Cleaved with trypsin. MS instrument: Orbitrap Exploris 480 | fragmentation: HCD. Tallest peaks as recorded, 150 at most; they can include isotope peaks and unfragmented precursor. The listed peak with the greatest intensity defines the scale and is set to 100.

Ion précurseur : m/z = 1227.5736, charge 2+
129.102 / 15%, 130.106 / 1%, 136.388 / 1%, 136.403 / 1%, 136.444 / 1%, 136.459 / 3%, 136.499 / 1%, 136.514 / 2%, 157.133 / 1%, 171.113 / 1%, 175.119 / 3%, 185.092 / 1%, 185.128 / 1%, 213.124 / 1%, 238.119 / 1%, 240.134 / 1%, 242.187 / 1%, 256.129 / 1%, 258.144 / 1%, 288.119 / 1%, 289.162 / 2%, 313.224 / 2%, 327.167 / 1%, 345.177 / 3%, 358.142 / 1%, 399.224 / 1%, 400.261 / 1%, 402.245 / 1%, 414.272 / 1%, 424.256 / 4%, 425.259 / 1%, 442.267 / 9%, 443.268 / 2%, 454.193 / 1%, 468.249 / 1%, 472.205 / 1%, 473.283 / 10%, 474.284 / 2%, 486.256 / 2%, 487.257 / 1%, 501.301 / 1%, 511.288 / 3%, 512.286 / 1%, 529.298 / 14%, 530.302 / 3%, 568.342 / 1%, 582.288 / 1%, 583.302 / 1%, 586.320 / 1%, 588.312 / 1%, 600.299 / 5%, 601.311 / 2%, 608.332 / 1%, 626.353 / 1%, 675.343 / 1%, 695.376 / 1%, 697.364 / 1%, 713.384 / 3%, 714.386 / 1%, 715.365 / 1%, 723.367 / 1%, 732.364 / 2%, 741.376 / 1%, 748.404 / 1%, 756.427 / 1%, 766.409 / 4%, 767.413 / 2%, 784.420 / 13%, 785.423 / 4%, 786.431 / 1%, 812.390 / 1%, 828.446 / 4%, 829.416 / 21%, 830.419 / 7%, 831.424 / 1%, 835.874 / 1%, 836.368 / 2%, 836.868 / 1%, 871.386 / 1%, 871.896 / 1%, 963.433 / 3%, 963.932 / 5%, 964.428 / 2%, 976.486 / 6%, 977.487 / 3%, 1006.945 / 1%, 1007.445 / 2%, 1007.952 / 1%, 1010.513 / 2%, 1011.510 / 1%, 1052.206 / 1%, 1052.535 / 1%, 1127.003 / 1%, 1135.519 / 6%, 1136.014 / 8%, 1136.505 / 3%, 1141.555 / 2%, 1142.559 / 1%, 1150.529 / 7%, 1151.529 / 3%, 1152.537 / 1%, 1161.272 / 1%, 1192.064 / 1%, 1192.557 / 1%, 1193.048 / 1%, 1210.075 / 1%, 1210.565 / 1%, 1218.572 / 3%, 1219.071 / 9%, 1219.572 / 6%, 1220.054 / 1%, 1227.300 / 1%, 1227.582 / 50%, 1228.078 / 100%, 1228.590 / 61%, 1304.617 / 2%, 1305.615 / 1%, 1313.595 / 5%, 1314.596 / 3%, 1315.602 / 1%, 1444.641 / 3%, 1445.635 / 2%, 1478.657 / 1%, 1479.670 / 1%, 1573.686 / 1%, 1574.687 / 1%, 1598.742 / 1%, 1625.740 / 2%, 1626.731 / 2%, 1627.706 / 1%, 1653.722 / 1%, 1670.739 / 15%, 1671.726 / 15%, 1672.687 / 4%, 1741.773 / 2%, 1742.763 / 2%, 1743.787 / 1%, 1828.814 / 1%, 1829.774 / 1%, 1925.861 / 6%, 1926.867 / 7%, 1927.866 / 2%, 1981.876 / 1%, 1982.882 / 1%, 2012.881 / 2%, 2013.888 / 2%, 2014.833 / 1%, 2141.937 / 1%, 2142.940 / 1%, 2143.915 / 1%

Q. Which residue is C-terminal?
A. Arginine, written R.

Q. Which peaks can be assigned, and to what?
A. 157.13 [a2+], 175.12 [y1+], 185.09 [int. SP], 185.13 [b2+], 238.12 [int. PSA-H2O], 240.13 [int. KE-H2O], 242.19 [int. LK], 256.13 [int. PSA], 258.14 [int. KE], 289.16 [y2+], 313.22 [b3+], 327.17 [int. KES-H2O], 345.18 [int. KES], 358.14 [int. PEM], 402.25 [y3+], 414.27 [a4+], 424.26 [b4-H2O+], 425.26 [b4-H2O+ 13C], 442.27 [b4+], 443.27 [b4+ 13C], 473.28 [y4+], 474.28 [y4+ 13C], 501.30 [a5+], 511.29 [b5-H2O+], 529.30 [b5+], 530.30 [b5+ 13C], 588.31 [y5+], 608.33 [b6-H2O+], 626.35 [b6+], 675.34 [y6+], 695.38 [b7-H2O+], 713.38 [b7+], 714.39 [b7+ 13C], 732.36 [y7+], 756.43 [a8+], 766.41 [b8-H2O+], 767.41 [b8-H2O+ 13C], 784.42 [b8+], 785.42 [b8+ 13C], 786.43 [b8+ 13C2], 812.39 [y8-NH3+], 829.42 [y8+], 830.42 [y8+ 13C], 831.42 [y8+ 13C2], 835.87 [y14++], 836.37 [y14++ 13C], 836.87 [y14++ 13C2], 871.39 [y15++], 963.43 [y17++], 963.93 [y17++ 13C], 964.43 [y17++ 13C2], 976.49 [y9+], 977.49 [y9+ 13C], 1006.95 [y18++], 1007.45 [y18++ 13C], 1007.95 [y18++ 13C2], 1010.51 [b10+], 1011.51 [b10+ 13C], 1127.00 [y20-NH3++], 1135.52 [y20++], 1136.01 [y20++ 13C], 1136.51 [y20++ 13C2], 1141.56 [b11+], 1142.56 [b11+ 13C], 1150.53 [y10+], 1151.53 [y10+ 13C], 1152.54 [y10+ 13C2], 1192.06 [y21++], 1192.56 [y21++ 13C], 1193.05 [y21++ 13C2], 1218.57 [p-H2O++], 1219.07 [p-NH3++], 1219.57 [p-NH3++ 13C], 1227.58 [p++], 1228.08 [p++ 13C], 1228.59 [p++ 13C2], 1304.62 [b12+], 1305.62 [b12+ 13C], 1313.60 [y11+], 1314.60 [y11+ 13C], 1315.60 [y11+ 13C2], 1444.64 [y12+], 1445.64 [y12+ 13C], 1478.66 [b13+], 1479.67 [b13+ 13C], 1573.69 [y13+], 1574.69 [y13+ 13C], 1625.74 [b14+], 1626.73 [b14+ 13C], 1653.72 [y14-NH3+], 1670.74 [y14+], 1741.77 [y15+], 1742.76 [y15+ 13C], 1828.81 [y16+], 1925.86 [y17+], 1926.87 [y17+ 13C], 1927.87 [y17+ 13C2], 1981.88 [b18+], 1982.88 [b18+ 13C], 2012.88 [y18+], 2013.89 [y18+ 13C], 2141.94 [y19+], 2142.94 [y19+ 13C]

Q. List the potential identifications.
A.
1) ALKESPSAPEMYC(pam)FPGSDAINR (good, 90%)

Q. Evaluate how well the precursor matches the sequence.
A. Against the calculated m/z of 1227.5750, the error is -1.2 ppm.

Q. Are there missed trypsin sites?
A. The sequence shows 1: after K3.